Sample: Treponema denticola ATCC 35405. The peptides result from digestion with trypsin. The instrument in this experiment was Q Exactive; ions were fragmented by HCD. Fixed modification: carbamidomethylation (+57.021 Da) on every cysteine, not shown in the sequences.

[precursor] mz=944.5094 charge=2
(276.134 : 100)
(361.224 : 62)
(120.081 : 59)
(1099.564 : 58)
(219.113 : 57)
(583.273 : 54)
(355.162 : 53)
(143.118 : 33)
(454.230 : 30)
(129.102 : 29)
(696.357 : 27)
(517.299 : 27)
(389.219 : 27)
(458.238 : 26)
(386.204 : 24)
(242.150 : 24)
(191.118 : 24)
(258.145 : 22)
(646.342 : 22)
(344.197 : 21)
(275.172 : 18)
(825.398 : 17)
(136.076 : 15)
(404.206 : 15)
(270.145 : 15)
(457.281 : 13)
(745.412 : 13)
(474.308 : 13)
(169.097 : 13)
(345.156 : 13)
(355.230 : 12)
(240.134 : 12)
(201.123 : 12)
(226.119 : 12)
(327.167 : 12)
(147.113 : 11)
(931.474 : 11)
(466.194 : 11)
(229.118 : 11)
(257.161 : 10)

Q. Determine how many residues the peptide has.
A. 18 residues.

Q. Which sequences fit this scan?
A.
1. FAGILSSLPAGEVEIEQK (0.99)

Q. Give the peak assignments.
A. 120.081 immonium F, 129.102 y1-H2O, 147.113 y1, 169.097 internal PA, 191.118 a2, 201.123 internal LS, 219.113 b2, 226.119 internal PAG, 229.118 internal EV, 242.150 internal AGI, 257.161 y2-H2O, 258.145 y2-NH3, 275.172 y2, 276.134 b3, 355.162 internal PAGE, 361.224 a4, 386.204 y3-H2O, 389.219 b4, 454.230 internal PAGEV, 517.299 y4, 583.273 internal PAGEVE, 646.342 y5, 745.412 y6, 931.474 y8, 1099.564 y10

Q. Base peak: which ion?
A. It is b3 at m/z 276.134: the first 3 residues (FAG), charge 1+.

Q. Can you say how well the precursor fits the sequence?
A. The m/z should be 944.5067 in theory, so the error is +2.8 ppm.